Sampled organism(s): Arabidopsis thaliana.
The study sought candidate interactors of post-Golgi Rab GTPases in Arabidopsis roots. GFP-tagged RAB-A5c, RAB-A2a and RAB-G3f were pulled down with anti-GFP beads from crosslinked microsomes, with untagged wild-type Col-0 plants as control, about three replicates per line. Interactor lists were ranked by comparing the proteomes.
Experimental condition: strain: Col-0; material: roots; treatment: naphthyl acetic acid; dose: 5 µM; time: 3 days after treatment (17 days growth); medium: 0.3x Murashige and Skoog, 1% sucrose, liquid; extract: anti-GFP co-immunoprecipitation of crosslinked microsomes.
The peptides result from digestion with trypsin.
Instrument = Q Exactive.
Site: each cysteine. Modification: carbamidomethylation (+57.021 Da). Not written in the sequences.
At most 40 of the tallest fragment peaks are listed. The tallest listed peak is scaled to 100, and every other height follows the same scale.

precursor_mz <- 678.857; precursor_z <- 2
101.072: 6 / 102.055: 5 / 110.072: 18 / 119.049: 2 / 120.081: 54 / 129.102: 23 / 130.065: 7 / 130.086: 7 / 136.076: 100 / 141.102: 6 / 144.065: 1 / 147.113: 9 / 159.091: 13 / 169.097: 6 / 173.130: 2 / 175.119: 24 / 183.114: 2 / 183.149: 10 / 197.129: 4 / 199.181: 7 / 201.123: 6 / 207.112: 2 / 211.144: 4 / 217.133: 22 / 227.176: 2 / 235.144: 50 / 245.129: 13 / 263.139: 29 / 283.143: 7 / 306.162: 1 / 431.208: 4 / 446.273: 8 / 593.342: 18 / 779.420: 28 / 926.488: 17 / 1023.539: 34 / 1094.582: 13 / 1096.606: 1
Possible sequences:
  VYAPFWFSIAR	near certain, 99%
Modifications: none | Calculated mass: 1355.7026 Da | Share of listed intensity explained: 76% | Precursor neutral mass: 1355.699 Da | Residues the ladder does not order: V1-Y2, S8-A10
Ions assigned:
101.072: 6 "unknown" / 102.055: 5 "unknown" / 110.072: 18 "unknown" / 119.049: 2 "unknown" / 120.081: 54 "immonium F" / 129.102: 23 "unknown" / 130.065: 7 "unknown" / 130.086: 7 "unknown" / 136.076: 100 "immonium Y" / 141.102: 6 "internal AP-CO" / 144.065: 1 "unknown" / 147.113: 9 "unknown" / 159.091: 13 "immonium W" / 169.097: 6 "internal AP" / 173.130: 2 "internal SI-CO" / 175.119: 24 "y1" / 183.114: 2 "internal SI-H2O" / 183.149: 10 "unknown" / 197.129: 4 "unknown" / 199.181: 7 "unknown" / 201.123: 6 "internal SI" / 207.112: 2 "unknown" / 211.144: 4 "unknown" / 217.133: 22 "unknown" / 227.176: 2 "unknown" / 235.144: 50 "a2" / 245.129: 13 "b2-H2O" / 263.139: 29 "b2" / 283.143: 7 "unknown" / 306.162: 1 "unknown" / 431.208: 4 "internal PFW" / 446.273: 8 "y4" / 593.342: 18 "y5" / 779.420: 28 "y6" / 926.488: 17 "y7" / 1023.539: 34 "y8" / 1094.582: 13 "y9" / 1096.606: 1 "unknown"